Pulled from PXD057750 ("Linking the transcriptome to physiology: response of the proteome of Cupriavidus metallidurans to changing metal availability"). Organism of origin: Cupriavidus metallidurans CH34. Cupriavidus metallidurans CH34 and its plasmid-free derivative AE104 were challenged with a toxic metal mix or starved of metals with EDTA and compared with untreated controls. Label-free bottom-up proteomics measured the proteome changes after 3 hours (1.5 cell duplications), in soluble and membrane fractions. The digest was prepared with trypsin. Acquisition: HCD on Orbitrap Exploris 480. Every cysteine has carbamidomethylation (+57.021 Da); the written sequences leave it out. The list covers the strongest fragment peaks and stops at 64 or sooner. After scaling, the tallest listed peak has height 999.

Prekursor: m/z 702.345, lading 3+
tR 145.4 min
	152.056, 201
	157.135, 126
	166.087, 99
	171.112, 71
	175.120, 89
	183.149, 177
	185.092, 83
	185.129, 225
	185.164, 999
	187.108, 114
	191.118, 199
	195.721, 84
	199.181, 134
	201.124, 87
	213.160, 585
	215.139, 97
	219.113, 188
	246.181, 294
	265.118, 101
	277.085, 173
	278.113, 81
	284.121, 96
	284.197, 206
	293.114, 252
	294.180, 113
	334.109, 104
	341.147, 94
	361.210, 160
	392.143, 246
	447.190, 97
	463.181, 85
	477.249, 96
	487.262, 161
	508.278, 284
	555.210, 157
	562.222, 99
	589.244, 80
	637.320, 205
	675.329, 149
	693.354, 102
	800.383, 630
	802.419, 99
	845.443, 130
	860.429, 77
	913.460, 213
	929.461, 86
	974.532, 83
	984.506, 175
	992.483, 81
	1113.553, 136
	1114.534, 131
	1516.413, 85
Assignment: VLAFEDLGM[+15.9949]EAIYEFDVK, 99%
Formula: C97H145N19O31S
Calculated monoisotopic mass: 2104.0075 Da
Bonds covered: 12 of 17
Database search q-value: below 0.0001
Protein: Fumarate hydratase class I (fumA, Q1LL24)
Position in protein: 469-486
Taxon: Cupriavidus metallidurans
Measured neutral mass: 2104.013 Da
Ions assigned: 157.135 [int. LA-CO]; 171.112 [int. LG]; 185.129 [int. LA]; 185.164 [a2]; 191.118 [int. AF-CO]; 213.160 [b2]; 219.113 [int. AF]; 246.181 [y2]; 265.118 [int. YE-CO]; 277.085 [int. M[+15.9949]E]; 284.197 [b3]; 293.114 [int. YE]; 334.109 [int. GM[+15.9949]E]; 361.210 [y3]; 392.143 [int. FED]; 447.190 [int. LGM[+15.9949]E]; 463.181 [int. AFED]; 508.278 [y4]; 555.210 [int. YEFD]; 637.320 [y5]; 675.329 [b6]; 800.383 [y6]; 845.443 [b8]; 913.460 [y7]; 984.506 [y8]; 992.483 [b9]; 1113.553 [y9]